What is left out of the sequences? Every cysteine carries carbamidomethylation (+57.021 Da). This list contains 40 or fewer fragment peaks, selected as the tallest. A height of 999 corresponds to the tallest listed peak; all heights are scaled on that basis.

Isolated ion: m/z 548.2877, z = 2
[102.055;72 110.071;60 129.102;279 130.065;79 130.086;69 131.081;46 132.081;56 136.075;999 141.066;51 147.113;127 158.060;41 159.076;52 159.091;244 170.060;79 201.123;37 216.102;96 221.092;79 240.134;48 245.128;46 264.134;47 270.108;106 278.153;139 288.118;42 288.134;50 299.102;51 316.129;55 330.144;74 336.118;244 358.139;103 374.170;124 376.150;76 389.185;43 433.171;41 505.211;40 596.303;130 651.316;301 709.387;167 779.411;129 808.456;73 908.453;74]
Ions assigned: y1 +K at 147.113, y5 at 596.303, y6 +L at 709.387, y7 +V at 808.456, b2 +AS at 159.076, b3 +E at 288.118, y1-H2O at 129.102, y1-NH3 at 130.086, b2-H2O at 141.066, b3-H2O at 270.108, a2 at 131.081, immonium E at 102.055
Best candidate: ASEVLSTNFK (99%)
Modifications: none | Calculated mass: 1094.5608 Da | Precursor mass error: +0.1 ppm | Matched intensity: 26% | Precursor neutral mass: 1094.561 Da | Peptide ends: one end was not made by the enzyme | Residues whose order the peaks leave open: A1-S2, S6-F9

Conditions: Enzyme used for proteolysis: trypsin. The spectra were recorded on Q Exactive HF-X.